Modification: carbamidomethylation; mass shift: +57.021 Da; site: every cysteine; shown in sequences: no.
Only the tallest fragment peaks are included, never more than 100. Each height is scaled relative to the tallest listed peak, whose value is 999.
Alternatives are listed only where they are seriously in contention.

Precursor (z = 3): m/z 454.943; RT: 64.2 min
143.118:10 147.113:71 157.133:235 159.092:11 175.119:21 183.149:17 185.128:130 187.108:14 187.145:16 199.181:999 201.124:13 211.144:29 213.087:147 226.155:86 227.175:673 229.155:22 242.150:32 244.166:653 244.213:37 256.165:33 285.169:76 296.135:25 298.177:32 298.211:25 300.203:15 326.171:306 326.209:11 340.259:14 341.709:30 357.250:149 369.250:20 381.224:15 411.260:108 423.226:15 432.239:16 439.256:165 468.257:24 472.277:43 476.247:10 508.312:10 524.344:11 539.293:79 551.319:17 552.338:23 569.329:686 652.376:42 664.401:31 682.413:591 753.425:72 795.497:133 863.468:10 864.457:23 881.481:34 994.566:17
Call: ALALLQTIASHPK
Reliability: 99%
Modifications: none
Formula: C62H107N17O17
Theoretical neutral mass: 1361.8031 Da
Explained intensity: 27%
Cleavages seen: 11 of 12
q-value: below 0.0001
Source protein: Cell differentiation protein rcd1 (EHI_093570, C4LYF8)
Residues: 137-149
Species: Entamoeba histolytica
Assignments:
244.166  y_2
157.133  a_2
185.128  b_2
226.155  y_2-H2O
539.293  y_5
753.425  y_7
147.113  y_1
652.376  y_6
881.481  y_8
256.165  b_3
298.211  internal-LAL
296.135  internal-ASH
468.257  y_4
864.457  y_8-NH3
369.250  b_4
994.566  y_9
551.319  b_11-H2O^2+
432.239  y_8-H2O^2+
381.224  y_3
863.468  y_8-H2O
Apparently also in the isolation window: IIIPDIPK (2+), giving b_2 227.175, b_3 340.259, y_3 357.250, y_4 472.277, b_5 552.338, y_5 569.329, y_6 682.413, y_7 795.497

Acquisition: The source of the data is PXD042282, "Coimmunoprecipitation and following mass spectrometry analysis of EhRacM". This sample is of Entamoeba histolytica HM-1:IMSS origin. Recorded for this sample: strain: HM-1:IMSS; material: trophozoites; genotype: HA-EhRacM overexpression; treatment: DSP crosslinking; medium: BIS medium; extract: anti-HA co-immunoprecipitation eluate. Proteins were proteolysed with trypsin. The instrument in this experiment was Orbitrap Fusion Lumos.